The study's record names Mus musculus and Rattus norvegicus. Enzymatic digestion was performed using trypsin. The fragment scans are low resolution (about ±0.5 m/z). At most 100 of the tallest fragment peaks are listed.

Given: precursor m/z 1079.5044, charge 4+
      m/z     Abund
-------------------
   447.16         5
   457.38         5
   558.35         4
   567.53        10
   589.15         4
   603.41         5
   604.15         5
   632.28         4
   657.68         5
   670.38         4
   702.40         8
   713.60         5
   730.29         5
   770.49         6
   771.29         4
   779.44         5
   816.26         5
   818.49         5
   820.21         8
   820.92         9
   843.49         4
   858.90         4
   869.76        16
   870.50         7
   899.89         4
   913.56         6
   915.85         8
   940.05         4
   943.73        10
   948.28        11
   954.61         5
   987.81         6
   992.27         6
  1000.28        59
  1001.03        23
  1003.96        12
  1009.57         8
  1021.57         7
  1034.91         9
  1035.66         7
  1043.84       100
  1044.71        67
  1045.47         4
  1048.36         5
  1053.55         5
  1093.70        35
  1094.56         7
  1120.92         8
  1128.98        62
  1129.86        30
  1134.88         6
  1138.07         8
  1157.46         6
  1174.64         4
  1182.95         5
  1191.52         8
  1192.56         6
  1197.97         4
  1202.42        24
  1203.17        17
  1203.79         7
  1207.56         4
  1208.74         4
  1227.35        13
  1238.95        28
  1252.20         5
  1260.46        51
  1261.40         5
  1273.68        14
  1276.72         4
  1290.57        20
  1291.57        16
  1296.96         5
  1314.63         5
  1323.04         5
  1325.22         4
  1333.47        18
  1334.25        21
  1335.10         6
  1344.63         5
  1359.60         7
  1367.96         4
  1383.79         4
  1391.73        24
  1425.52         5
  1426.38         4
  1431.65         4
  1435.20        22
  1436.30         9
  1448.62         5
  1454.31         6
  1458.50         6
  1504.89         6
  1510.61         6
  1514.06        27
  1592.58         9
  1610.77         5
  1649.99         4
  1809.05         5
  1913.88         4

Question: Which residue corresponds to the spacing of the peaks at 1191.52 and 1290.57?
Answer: Between the peaks lies a gap of 99.05, matching valine (V), for which the residue mass is 99.07.

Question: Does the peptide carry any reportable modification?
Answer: No modification to report.

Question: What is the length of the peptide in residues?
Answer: Residue count: 39.

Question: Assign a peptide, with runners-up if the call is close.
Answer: FVENIVDSDDGVSASDFDFAVSNFVDNLYGYPEGKDVLR
Posterior probability: 99%

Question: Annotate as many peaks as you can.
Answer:
y8: 913.56
y10^2: 567.53
y14^2: 820.21
y15^2: 869.76
y17^2: 1000.28
y18^2: 1043.84
y20^2: 1128.98
y21^2: 1202.42
y23^2: 1333.47
y31^3: 1138.07
b5: 603.41
b6: 702.40
b11: 1191.52
b12: 1290.57
b14: 1448.62
y6-NH3: 670.38
y12-H2O: 1391.73
b12-NH3: 1273.68
b13-H2O: 1359.60
b14-NH3: 1431.65
b11 iso1: 1192.56
b12 iso1: 1291.57

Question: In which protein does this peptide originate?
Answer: Neuroligin-1 (Nlgn1, Q99K10, Mus musculus), residues 415 to 453; number of other genes with the same peptide: 1.

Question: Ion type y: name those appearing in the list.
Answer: y8, y10, y14, y15, y17, y18, y20, y21, y23 and y31.

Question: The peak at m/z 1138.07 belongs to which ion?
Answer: m/z 1138.07 is labelled y31^3, which refers to the last 31 residues (DDGVSASDFDFAVSNFVDNLYGYPEGKDVLR), charge 3+.

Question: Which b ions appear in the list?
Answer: b5, b6, b11, b12 and b14.